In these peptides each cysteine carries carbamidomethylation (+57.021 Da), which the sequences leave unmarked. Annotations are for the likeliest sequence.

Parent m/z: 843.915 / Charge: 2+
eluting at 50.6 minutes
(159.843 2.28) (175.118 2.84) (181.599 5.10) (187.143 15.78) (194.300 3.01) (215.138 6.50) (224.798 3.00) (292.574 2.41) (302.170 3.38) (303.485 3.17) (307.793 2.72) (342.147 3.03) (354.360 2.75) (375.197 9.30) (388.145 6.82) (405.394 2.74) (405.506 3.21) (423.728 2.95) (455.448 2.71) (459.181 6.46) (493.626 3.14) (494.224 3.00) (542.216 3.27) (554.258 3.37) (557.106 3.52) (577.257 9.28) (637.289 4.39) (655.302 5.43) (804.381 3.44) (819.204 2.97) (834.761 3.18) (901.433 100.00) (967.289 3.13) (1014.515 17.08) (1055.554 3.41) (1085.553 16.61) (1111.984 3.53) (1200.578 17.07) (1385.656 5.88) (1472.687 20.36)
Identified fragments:
  175.118 y1 +R
  375.197 y3 +AE
  577.257 y5 +SD
  804.381 y7 +NI
  901.433 y8 +P
  1014.515 y9 +L
  1085.553 y10 +A
  1200.578 y11 +D
  1385.656 y13 +GQ
  1472.687 y14 +S
  215.138 b2 +TI
  302.170 b3 +S
  655.302 b7-H2O
  187.143 a2
  388.145 internal SGQD
Proposed sequence: TISGQDALPNISDAER, 99%
Matched intensity: 74%; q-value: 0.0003; Order taken from the database: T1-I2, G4-Q5, N10-I11, S12-D13, A14-E15

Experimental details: For digestion, trypsin was used. Instrument: Orbitrap Fusion Lumos (fragmentation by HCD).